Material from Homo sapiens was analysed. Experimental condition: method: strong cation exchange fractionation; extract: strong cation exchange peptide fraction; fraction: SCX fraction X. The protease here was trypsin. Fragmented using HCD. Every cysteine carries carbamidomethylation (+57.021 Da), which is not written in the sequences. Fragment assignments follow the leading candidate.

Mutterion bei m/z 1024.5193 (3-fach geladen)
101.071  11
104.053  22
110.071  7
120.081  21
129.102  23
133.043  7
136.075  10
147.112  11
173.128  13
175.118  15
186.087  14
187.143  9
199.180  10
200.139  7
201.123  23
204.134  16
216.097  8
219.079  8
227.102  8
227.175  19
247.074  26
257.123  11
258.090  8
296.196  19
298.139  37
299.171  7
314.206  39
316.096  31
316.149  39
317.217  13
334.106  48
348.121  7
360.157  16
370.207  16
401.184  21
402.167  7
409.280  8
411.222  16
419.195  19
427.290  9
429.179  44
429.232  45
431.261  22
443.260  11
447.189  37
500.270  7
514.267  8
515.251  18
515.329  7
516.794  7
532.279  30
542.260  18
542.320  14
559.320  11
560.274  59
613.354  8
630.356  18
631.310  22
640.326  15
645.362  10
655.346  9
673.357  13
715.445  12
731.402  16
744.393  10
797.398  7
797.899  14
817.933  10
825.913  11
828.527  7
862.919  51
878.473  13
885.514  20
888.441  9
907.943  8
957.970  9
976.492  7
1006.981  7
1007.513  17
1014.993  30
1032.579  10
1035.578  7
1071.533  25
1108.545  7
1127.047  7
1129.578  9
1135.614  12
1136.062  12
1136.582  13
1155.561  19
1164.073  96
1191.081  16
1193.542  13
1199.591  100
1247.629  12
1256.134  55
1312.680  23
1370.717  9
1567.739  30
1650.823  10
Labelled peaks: 147.112 [y1]; 204.134 [y2]; 317.217 [y3]; 431.261 [y4]; 559.320 [y5]; 630.356 [y6]; 731.402 [y7]; 878.473 [y8]; 1007.513 [y9]; 1135.614 [y10]; 1650.823 [y14]; 825.913 [y14++]; 957.970 [y16++]; 1014.993 [y17++]; 1071.533 [y18++]; 1164.073 [y20++]; 1199.591 [y21++]; 1256.134 [y22++]; 1312.680 [y23++]; 247.074 [b2]; 334.106 [b3]; 447.189 [b4]; 560.274 [b5]; 673.357 [b6]; 744.393 [b7]; 129.102 [y1-H2O]; 1127.047 [y19-NH3++]; 1155.561 [y20-NH3++]; 1191.081 [y21-NH3++]; 316.096 [b3-H2O]; 429.179 [b4-H2O]; 542.260 [b5-H2O]; 655.346 [b6-H2O]; 219.079 [a2]; 419.195 [a4]; 532.279 [a5]; 645.362 [a6]; 173.128 [internal-SL-CO]; 186.087 [internal-GQ]; 199.180 [internal-LL-CO]; 201.123 [internal-SL]; 216.097 [internal-NT]; 227.175 [internal-LL]; 257.123 [internal-AGQ]; 296.196 [internal-SLL-H2O]; 298.139 [internal-DSL-H2O]; 299.171 [internal-GQI]; 314.206 [internal-SLL]; 316.149 [internal-DSL]; 370.207 [internal-IAGQ]; 427.290 [internal-SLLI]; 429.232 [internal-DSLL]; 101.071 [imm. Q]; 104.053 [imm. M]; 120.081 [imm. F]; 133.043 [imm. C(cam)]; 136.075 [imm. Y]
Top hit: MDSLLIAGQINTYCQNIKEFTAQNLGK selected as M+1 (confidence 0.90)
Theoretical neutral mass: 3069.5263 Da
Matched intensity: 72%
Protein match: Eukaryotic translation initiation factor 3 subunit H (EIF3H, O15372)